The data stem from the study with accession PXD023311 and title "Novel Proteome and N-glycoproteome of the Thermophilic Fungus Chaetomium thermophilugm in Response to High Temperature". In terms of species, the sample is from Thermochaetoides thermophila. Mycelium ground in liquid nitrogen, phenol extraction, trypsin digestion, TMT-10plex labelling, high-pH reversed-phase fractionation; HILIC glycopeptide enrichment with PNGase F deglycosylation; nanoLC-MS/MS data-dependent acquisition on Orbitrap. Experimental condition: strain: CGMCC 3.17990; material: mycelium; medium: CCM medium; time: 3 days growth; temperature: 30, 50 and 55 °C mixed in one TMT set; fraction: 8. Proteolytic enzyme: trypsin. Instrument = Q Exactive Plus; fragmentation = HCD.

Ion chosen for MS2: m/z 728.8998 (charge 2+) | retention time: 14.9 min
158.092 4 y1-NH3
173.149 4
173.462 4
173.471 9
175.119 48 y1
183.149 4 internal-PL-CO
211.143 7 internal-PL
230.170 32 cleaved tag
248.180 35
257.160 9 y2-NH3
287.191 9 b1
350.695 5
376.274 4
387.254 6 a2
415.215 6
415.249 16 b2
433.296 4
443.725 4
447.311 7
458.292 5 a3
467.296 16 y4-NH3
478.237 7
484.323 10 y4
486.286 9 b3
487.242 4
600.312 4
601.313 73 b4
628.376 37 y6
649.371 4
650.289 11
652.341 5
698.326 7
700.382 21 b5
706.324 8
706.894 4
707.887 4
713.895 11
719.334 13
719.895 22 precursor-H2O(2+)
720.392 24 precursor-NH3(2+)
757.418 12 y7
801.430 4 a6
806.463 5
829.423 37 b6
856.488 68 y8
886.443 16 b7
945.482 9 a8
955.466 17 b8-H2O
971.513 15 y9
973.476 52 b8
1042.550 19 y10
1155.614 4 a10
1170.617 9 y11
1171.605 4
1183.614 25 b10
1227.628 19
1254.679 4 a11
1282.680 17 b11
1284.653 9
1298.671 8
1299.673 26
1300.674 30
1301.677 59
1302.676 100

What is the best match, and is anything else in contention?
[TMT6plex]-GQADVEGSPLVR, 0.99

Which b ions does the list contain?
b1, b2, b3, b4, b5, b6, b7, b8, b10 and b11.